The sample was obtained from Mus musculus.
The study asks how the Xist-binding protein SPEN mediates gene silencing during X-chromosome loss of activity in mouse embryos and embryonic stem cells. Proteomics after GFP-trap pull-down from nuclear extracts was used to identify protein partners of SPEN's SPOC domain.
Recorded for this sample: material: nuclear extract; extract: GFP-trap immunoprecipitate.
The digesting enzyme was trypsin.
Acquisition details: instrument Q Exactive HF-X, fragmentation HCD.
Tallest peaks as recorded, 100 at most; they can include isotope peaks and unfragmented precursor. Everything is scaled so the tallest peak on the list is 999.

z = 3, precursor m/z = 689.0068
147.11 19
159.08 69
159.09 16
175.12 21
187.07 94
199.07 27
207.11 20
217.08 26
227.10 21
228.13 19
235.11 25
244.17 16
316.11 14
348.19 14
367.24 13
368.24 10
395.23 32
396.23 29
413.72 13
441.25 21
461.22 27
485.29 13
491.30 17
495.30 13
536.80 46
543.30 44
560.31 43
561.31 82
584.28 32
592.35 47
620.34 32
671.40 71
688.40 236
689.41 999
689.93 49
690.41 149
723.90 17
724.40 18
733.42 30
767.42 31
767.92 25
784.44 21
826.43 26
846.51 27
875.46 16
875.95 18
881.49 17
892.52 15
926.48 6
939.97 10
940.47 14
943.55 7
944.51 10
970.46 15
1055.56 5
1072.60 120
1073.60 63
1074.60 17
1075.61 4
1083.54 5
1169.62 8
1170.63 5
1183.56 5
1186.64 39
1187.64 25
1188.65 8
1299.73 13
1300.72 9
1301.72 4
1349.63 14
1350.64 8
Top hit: GEESESFLNPELLETSRK (prob. 99%)
PTMs: none | Formula: C88H141N23O34 | Monoisotopic mass: 2064.0011 Da | Mass error: -1.2 ppm | Bond coverage: 12 of 17 | Source protein: E3 ubiquitin-protein ligase RBBP6 (Rbbp6, P97868) | Location: 943-960 | Species: Mus musculus | Residues whose order the peaks leave open: G1-E2, S4-E5, P10-E11, T15-R17
Peak annotations: 147.11 y1, 159.08 a2, 187.07 b2, 199.07 ES-18 internal, 207.11 SF-28 internal, 217.08 ES internal, 227.10 PE internal, 228.13 LN internal, 235.11 SF internal, 316.11 b3, 348.19 SFL internal, 491.30 y4, 536.80 y9^2+, 620.34 y5, 723.90 y12^2+, 724.40 y12^2+ isotope, 733.42 y6, 767.42 y13^2+, 767.92 y13^2+ isotope, 846.51 y7, 875.46 y15^2+, 875.95 y15^2+ isotope, 939.97 y16^2+, 940.47 y16^2+ isotope, 1072.60 y9, 1073.60 y9 isotope, 1074.60 y9 2nd isotope, 1075.61 y9 3rd isotope, 1169.62 y10-17, 1170.63 y10-17 isotope, 1186.64 y10, 1187.64 y10 isotope, 1188.65 y10 2nd isotope, 1299.73 y11, 1300.72 y11 isotope, 1301.72 y11 2nd isotope